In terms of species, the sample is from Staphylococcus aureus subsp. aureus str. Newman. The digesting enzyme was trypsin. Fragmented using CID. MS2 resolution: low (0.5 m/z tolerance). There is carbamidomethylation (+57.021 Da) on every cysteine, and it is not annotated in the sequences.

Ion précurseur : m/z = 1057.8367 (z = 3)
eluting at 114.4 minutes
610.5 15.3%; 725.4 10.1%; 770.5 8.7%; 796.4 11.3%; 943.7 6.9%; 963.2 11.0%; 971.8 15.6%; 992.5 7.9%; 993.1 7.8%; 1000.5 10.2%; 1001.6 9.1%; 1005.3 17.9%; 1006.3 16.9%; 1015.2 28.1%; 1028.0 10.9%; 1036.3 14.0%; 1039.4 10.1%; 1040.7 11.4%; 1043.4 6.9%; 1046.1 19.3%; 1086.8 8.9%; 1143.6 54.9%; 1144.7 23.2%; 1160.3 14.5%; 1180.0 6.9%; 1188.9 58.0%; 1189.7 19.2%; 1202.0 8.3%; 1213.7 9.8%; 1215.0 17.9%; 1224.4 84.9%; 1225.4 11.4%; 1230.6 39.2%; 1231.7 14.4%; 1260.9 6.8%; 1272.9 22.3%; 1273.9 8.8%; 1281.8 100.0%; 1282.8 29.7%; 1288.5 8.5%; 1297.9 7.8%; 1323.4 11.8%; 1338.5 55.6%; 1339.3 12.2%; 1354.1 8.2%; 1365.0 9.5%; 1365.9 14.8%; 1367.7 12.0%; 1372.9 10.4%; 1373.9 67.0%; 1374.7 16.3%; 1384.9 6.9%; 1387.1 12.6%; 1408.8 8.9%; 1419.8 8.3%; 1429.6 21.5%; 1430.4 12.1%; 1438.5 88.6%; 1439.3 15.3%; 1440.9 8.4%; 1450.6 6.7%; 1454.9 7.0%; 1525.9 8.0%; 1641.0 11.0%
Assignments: [(770.5, "y7"), (1143.6, "y10"), (1230.6, "y11"), (1367.7, "y12"), (1454.9, "y13"), (1525.9, "y14"), (992.5, "y18++"), (1036.3, "y19++"), (1086.8, "y20++"), (1160.3, "y21++"), (1188.9, "y22++"), (1224.4, "y23++"), (1281.8, "y24++"), (1338.5, "y25++"), (1373.9, "y26++"), (1438.5, "y27++"), (610.5, "b5"), (725.4, "b6"), (796.4, "b7"), (1000.5, "b9"), (971.8, "b18++"), (1015.2, "b19++"), (1202.0, "b22++"), (1323.4, "b24++"), (1372.9, "b25++"), (1213.7, "y11-NH3"), (1144.7, "y10 iso1"), (1231.7, "y11 iso1")]
Interpretation: CK[Label:13C(6)15N(2)]EAIDAGFTSVMIDASHSPFEENVATTK[Label:13C(6)15N(2)] [almost certain]
Mods: a heavy SILAC label on K2 and a heavy SILAC label on K29
Formula: C123[13C]12H211N31[15N]4O48S2
Intensity explained: 64%
Neutral mass: 3170.488 Da
Order not shown by the fragments: C1-K2, V12-D15, P20-E22, E23-N24, A26-K29